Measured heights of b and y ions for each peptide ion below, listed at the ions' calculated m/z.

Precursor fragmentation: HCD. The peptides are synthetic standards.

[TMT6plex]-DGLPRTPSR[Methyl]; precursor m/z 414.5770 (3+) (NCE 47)
187.113 , 3 y3++
189.135 , 60 y1
276.167 , 9 y2
345.197 , 65 b1
364.214 , 5 y6++
373.219 , 31 y3
384.732 , 4 b5++
402.219 , 100 b2
449.267 , 3 y8++
474.267 , 18 y4
515.303 , 29 b3
527.298 , 2 b8++
612.355 , 3 b4
727.421 , 3 y6

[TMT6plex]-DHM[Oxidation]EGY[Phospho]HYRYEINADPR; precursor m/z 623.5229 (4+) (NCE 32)
175.119 , 6 y1
241.632 , 1 b2++
272.172 , 100 y2
315.149 , 2 b3++
345.197 , 3 b1
379.671 , 2 b4++
408.181 , 1 b5++
482.256 , 4 b2
529.696 , 2 b6++
598.226 , 2 b7++
602.910 , 5 b11+++
640.604 , 2 b12+++
678.619 , 9 b13+++
702.298 , 4 b14+++
740.640 , 37 b15+++
758.334 , 1 b4
903.861 , 3 b11++
960.403 , 1 b12++

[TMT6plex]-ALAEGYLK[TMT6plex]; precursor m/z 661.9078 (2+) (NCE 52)
301.207 , 100 b1
376.276 , 17 y1
414.291 , 36 b2
485.328 , 16 b3
489.360 , 6 y2
614.371 , 10 b4
671.393 , 8 b5
709.445 , 2 y4

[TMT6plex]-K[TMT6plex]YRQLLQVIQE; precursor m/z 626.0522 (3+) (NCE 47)
148.060 , 31 y1
276.119 , 9 y2
294.218 , 4 b1++
375.749 , 5 b2++
453.800 , 40 b3++
517.829 , 35 b4++
574.371 , 83 b5++
587.428 , 14 b1
630.913 , 100 b6++
694.943 , 96 b7++
744.477 , 5 b8++
750.491 , 3 b2
906.593 , 4 b3
1147.735 , 4 b5
1260.819 , 9 b6
1388.878 , 5 b7

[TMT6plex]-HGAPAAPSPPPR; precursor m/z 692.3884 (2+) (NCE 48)
175.119 , 80 y1
272.172 , 29 y2
367.229 , 51 b1
367.711 , 11 b6++
369.224 , 24 y3
424.251 , 67 b2
466.277 , 80 y4
495.288 , 100 b3
592.340 , 15 b4
650.362 , 27 y6
663.378 , 44 b5
734.415 , 48 b6
889.489 , 39 y9
960.526 , 12 y10
1017.548 , 23 y11

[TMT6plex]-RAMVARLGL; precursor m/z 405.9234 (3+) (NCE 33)
132.102 , 27 y1
189.123 , 30 y2
193.639 , 30 b1++
229.158 , 8 b2++
294.678 , 8 b3++
302.207 , 3 y3
314.711 , 3 y6++
344.212 , 13 b4++
379.731 , 20 b5++
380.231 , 7 y7++
457.781 , 5 b6++
458.309 , 10 y4
529.346 , 100 y5
628.414 , 50 y6
758.454 , 2 b5
759.455 , 13 y7
830.492 , 10 y8